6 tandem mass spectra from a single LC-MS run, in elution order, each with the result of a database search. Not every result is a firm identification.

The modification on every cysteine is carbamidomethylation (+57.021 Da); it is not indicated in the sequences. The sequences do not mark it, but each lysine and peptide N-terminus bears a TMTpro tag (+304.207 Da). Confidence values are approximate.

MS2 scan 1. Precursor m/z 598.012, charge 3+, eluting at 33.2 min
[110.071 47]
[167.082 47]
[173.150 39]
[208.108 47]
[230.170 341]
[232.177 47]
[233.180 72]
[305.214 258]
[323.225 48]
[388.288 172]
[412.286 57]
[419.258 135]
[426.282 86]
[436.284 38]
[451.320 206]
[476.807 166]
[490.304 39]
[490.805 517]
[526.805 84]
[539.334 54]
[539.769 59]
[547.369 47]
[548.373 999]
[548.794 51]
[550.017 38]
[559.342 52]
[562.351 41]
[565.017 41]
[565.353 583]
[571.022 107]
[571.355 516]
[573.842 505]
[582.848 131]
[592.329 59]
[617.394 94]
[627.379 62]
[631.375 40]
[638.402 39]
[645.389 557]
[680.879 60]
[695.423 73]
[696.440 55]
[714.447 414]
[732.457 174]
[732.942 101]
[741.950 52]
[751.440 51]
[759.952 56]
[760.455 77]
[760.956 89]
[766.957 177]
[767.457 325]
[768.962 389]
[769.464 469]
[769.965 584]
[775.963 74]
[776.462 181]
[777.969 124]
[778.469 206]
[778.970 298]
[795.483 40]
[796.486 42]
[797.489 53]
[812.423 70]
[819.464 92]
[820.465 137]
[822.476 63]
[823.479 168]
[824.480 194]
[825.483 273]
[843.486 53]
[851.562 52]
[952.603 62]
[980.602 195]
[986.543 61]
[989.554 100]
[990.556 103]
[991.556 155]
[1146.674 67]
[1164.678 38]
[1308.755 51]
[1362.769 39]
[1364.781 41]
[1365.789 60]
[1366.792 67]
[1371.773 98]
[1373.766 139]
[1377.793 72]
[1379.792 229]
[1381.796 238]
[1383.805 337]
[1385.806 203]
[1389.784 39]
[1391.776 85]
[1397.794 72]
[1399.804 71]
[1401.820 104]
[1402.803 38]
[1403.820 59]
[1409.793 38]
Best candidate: NKEPS(+79.97)PK
Confidence: very high, 99%
Monoisotopic mass: 1791.0113 Da
Bonds covered: 6 of 6
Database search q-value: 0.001
Species: Homo sapiens
Order not fixed by the main ion series: none
Fragment matches:
305.214	intact tag
419.258	b1
426.282	b2^2
451.320	y1
490.805	b3^2
539.334	b4^2
548.373	y2
565.353	precursor-H3PO4^3
573.842	b5-H3PO4^2
617.394	y3-H3PO4
638.402	y6-H3PO4^2
714.447	y4-H3PO4
812.423	y4
843.486	y5-H3PO4
851.562	b2
952.603	a3
980.602	b3
1146.674	b5-H3PO4
1373.766	y6

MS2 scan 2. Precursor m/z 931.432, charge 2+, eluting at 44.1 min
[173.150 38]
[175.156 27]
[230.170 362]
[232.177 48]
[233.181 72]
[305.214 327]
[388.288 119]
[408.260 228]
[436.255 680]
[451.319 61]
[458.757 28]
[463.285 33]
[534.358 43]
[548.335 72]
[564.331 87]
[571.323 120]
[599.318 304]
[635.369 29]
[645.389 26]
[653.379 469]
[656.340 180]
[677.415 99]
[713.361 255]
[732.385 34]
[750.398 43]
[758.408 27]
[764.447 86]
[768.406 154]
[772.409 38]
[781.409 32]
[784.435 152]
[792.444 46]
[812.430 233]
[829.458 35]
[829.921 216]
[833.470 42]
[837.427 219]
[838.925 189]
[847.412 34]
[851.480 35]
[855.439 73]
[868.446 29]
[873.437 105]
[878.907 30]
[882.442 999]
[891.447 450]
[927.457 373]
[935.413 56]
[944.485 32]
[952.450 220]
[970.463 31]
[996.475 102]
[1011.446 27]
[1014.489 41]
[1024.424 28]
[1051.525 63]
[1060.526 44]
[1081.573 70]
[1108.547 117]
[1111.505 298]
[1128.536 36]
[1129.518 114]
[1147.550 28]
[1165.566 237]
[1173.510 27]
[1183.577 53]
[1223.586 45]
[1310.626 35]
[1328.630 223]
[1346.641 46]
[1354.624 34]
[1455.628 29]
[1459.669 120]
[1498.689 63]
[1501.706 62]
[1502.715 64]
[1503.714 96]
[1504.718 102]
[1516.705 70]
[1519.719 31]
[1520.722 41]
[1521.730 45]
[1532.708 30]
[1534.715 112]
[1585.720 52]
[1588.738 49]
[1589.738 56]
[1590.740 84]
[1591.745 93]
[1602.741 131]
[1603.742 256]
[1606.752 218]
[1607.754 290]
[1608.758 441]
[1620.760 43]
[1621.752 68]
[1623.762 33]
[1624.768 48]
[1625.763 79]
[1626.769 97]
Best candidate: MYGGVDS(+79.97)DKDS
Confidence: very high, 99%
Monoisotopic mass: 1860.8462 Da
Bonds covered: 9 of 10
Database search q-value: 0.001
Species: Homo sapiens
Order not fixed by the main ion series: K9-D10
Fragment matches:
305.214	intact tag
408.260	a1
436.255	b1
548.335	int. DK
571.323	a2
599.318	b2
635.369	y3-H2O
653.379	y3
656.340	b3
713.361	b4
750.398	y4-H2O
768.406	y4
772.409	b9-H3PO4^2
784.435	a5
812.430	b5
829.921	b10-H3PO4^2
837.427	y5-H3PO4
878.907	b10^2
882.442	precursor-H3PO4^2
927.457	b6
935.413	y5
952.450	y6-H3PO4
996.475	b7-H3PO4
1051.525	y7-H3PO4
1108.547	y8-H3PO4
1111.505	b8-H3PO4
1165.566	y9-H3PO4
1328.630	y10-H3PO4
1623.762	b9-H2O
1624.768	b9-NH3
1625.763	b9-NH3 M+1
1626.769	b9-NH3 M+2

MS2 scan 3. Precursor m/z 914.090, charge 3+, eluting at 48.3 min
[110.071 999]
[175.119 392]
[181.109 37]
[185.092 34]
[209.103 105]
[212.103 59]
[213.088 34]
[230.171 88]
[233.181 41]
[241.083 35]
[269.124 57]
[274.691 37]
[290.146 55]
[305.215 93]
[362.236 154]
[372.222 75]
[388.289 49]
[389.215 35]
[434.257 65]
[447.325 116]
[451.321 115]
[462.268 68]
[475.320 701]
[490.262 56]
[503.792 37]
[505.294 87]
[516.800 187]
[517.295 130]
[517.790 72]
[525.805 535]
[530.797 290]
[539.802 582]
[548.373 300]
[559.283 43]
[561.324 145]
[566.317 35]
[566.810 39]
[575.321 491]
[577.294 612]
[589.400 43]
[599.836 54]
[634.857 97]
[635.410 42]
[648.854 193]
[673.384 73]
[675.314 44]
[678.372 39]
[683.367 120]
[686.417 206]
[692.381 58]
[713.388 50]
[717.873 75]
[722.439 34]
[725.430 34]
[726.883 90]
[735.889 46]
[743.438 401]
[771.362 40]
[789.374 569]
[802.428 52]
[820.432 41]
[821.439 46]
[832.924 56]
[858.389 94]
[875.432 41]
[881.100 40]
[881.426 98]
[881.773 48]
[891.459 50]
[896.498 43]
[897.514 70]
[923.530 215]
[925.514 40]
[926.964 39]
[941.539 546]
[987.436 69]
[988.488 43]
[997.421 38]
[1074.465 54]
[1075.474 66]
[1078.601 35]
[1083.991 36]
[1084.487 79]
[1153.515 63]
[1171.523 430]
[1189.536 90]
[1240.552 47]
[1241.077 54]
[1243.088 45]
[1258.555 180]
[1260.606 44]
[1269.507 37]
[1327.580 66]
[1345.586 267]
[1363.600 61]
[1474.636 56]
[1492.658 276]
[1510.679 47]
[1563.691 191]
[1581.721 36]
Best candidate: GLPNGPTHAFSSPSES(+79.97)PDSTVDR at M+1
Confidence: very high, 98%
Monoisotopic mass: 2738.2510 Da
Bonds covered: 15 of 22
Species: Homo sapiens
Order not fixed by the main ion series: P3-N4, P6-T7, P13-S16, P17-D18
Fragment matches:
110.071	imm H
175.119	y1
181.109	int. HA-CO
185.092	int. SP
209.103	int. HA
212.103	int. PN
213.088	int. PD
269.124	int. PNG
290.146	y2
305.215	intact tag
362.236	b1
389.215	y3
447.325	a2
475.320	b2
490.262	y4
530.797	b8-H2O^2
539.802	b8^2
559.283	y5-H2O
566.317	b9-H2O^2
566.810	b9-NH3^2
575.321	b9^2
577.294	y5
648.854	b10^2
683.367	b11-H2O^2
686.417	b4
725.430	b5-H2O
726.883	b12-H2O^2
735.889	b12^2
743.438	b5
771.362	y7-H2O
789.374	y7
858.389	y8-H3PO4
881.100	precursor-H3PO4^3
923.530	b7-H2O
926.964	b16-H3PO4^2
941.539	b7
987.436	y9-H3PO4
1074.465	y10-H3PO4
1075.474	y10-H3PO4 M+1
1078.601	b8
1083.991	y21-H3PO4^2
1084.487	y21-H3PO4^2 M+1
1171.523	y11-H3PO4
1258.555	y12-H3PO4
1269.507	y11
1345.586	y13-H3PO4
1492.658	y14-H3PO4
1563.691	y15-H3PO4

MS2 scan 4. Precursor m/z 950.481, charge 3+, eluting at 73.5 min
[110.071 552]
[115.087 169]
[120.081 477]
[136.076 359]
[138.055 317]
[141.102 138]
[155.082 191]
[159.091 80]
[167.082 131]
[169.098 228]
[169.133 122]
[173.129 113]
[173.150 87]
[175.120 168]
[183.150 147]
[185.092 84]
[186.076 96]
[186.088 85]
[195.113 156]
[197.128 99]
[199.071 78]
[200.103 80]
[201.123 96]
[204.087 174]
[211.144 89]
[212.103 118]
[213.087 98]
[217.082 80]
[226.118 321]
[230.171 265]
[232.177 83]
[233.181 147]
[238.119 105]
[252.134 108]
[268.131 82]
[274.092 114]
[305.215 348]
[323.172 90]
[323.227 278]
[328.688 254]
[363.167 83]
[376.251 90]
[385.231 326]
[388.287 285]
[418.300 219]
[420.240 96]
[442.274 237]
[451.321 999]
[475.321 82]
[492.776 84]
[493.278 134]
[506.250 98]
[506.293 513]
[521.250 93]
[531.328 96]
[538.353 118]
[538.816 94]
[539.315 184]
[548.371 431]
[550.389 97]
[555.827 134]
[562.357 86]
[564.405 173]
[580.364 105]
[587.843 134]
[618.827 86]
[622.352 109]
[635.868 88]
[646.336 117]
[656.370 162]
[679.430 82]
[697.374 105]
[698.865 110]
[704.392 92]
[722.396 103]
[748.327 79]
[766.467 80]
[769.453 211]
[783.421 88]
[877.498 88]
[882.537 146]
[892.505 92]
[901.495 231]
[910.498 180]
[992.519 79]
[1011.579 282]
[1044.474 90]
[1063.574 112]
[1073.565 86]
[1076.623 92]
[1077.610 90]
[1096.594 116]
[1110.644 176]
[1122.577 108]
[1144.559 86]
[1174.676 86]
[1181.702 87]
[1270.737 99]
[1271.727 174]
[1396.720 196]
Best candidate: HVDLLEVAQETDGFS(+79.97)GSDLK at M+1
Confidence: high, 85%
Also possible: HVDLLEVAQETDGFSGS(+79.97)DLK at M+1 - very low, 10%
Monoisotopic mass: 2847.4189 Da
Bonds covered: 10 of 19
Species: Homo sapiens
Order not fixed by the main ion series: V2-D3, A8-G16
Fragment matches (first sequence):
110.071	imm H
120.081	imm F
305.215	intact tag
328.688	b3^2
385.231	b4^2
442.274	b1
451.321	y1
506.293	b6^2
555.827	b7^2
564.405	y2
656.370	b3
679.430	y3
766.467	y4
769.453	b4
882.537	b5
892.505	y6-H3PO4
1011.579	b6
1096.594	y8-H3PO4
1110.644	b7

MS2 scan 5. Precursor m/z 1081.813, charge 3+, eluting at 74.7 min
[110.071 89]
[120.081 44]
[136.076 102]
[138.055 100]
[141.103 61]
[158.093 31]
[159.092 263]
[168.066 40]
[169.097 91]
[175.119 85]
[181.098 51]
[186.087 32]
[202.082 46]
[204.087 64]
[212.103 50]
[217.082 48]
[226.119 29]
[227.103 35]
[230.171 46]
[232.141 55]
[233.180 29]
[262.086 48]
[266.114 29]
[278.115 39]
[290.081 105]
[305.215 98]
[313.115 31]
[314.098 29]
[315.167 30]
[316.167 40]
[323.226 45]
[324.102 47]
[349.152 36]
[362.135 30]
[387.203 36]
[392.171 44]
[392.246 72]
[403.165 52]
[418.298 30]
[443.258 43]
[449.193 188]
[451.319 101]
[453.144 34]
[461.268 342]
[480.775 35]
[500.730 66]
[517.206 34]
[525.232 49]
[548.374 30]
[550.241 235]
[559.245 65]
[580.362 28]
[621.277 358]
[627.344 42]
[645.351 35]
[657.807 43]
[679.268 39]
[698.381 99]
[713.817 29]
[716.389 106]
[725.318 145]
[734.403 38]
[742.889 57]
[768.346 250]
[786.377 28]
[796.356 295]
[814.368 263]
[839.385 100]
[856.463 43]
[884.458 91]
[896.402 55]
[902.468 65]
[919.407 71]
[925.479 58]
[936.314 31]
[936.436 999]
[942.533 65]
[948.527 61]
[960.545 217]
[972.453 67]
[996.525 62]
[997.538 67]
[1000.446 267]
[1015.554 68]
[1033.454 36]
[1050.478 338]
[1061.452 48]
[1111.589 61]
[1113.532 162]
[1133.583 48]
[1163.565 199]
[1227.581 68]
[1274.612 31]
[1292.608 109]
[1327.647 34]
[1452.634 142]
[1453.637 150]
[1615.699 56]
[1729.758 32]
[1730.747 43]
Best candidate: SS(+79.97)PSAWLNSEANYCELNPAFATGCGR
Confidence: very high, 99%
Monoisotopic mass: 3242.4123 Da
Bonds covered: 21 of 25
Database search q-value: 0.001
Species: Homo sapiens
Order not fixed by the main ion series: P3-A5, S9-A11
Fragment matches:
120.081	imm F
136.076	imm Y
141.103	int. PA-CO
158.093	y1-NH3
159.092	imm W
169.097	int. PA
175.119	y1
186.087	int. AN
202.082	int. NS
212.103	int. NP
217.082	int. SE
232.141	y2
262.086	int. CE-CO
278.115	int. NY
290.081	int. CE
305.215	intact tag
315.167	int. LNS
316.167	int. PAF
324.102	int. YC
349.152	int. ANY
387.203	int. PAFA
392.171	y3
392.246	b1
403.165	int. CEL
449.193	y4
453.144	int. YCE
461.268	b2-H3PO4
517.206	int. CELN
550.241	y5
559.245	b2
621.277	y6
645.351	b4-H3PO4
716.389	b5-H3PO4
725.318	b4-H2O
768.346	y7
786.377	a5
796.356	b5-H2O
814.368	b5
839.385	y8
902.468	b6-H3PO4
919.407	y9-NH3
936.436	y9
972.453	a6
1000.446	b6
1015.554	b7-H3PO4
1033.454	y10-NH3
1050.478	y10
1113.532	b7
1163.565	y11
1227.581	b8
1292.608	y12
1452.634	y13
1453.637	y13 M+1
1615.699	y14
1729.758	y15
1730.747	y15 M+1

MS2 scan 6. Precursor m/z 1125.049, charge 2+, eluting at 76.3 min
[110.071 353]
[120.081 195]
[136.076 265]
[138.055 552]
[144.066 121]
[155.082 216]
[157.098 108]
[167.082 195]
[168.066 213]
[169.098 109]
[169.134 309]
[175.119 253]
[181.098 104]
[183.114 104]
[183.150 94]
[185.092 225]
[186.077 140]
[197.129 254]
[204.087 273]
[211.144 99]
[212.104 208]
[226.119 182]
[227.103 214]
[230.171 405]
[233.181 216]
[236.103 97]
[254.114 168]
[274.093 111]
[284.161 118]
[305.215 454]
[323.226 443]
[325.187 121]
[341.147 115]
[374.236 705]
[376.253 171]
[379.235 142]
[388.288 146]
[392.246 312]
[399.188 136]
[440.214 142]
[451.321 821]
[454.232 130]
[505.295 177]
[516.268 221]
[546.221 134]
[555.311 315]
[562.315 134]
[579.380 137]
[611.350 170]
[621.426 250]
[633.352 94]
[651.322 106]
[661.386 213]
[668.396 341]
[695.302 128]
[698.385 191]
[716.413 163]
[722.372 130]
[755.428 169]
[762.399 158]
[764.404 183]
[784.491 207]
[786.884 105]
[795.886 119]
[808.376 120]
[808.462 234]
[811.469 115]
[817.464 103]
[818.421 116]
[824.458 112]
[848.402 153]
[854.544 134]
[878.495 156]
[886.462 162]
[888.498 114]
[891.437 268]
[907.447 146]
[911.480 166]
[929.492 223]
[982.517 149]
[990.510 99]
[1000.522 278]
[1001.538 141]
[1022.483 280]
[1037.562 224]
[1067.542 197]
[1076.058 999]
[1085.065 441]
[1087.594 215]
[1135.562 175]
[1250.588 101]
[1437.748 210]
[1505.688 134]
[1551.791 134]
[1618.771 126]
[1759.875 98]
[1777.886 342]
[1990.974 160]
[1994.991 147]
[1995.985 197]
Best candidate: S(+79.97)PENSTLEEILGQYQR at M+1
Confidence: very low, 30%
Also possible: SPENS(+79.97)TLEEILGQYQR at M+1 - very low, 25%; SPENST(+79.97)LEEILGQYQR at M+1 - very low, 5%
Fragment matches (first sequence):
136.076	imm Y
175.119	y1
305.215	intact tag
651.322	y5
764.404	y6
1135.562	y9
1759.875	y15-NH3

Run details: This sample is of Homo sapiens origin. The sample: strain: HEC-50B; material: cells; time: 12 days culture; extract: phosphopeptides (Fe-NTA enrichment); mixed conditions: wild type and MAPK14 knockout, 2D monolayer and 3D spheroid; fraction: 3. Cleavage enzyme: trypsin. Spectra were acquired by HCD fragmentation; the instrument was Orbitrap Exploris 480.